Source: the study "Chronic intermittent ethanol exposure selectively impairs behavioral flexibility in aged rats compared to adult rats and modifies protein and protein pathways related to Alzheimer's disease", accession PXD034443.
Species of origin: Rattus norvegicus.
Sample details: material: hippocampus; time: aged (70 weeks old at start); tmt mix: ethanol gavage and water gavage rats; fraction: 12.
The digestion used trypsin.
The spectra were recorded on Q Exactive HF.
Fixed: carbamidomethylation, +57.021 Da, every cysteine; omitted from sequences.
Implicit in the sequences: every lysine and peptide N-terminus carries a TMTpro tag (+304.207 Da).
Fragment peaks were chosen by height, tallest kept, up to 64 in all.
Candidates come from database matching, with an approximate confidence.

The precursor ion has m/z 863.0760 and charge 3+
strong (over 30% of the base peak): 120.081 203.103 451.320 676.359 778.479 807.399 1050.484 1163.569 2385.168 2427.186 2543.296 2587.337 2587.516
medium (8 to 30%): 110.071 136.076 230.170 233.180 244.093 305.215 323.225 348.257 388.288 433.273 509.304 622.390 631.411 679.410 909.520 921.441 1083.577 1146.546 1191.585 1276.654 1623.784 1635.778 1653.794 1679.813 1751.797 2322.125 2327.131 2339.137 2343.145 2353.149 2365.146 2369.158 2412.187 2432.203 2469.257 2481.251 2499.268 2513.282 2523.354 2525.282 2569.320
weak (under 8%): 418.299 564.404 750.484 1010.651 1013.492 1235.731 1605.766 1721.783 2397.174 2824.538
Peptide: QNEMNELISDSGQN(+0.98)AITSFPS 65% / QNEMNELISDSGQ(+0.98)NAITSFPS 20%
The site of the modification is ambiguous.
From protein: Gap junction protein (Gjb6, A6KHB2)
Protein positions: 241-261
Taxon: Rattus norvegicus
Precursor neutral mass: 2586.206 Da
Marked peaks under the best match: [(120.081, "immonium F"), (203.103, "y2+"), (305.215, "tag ion"), (433.273, "b1+"), (676.359, "b3+"), (807.399, "b4+"), (921.441, "b5+"), (1050.484, "b6+"), (1146.546, "b7-NH3+"), (1163.569, "b7+"), (1276.654, "b8+")]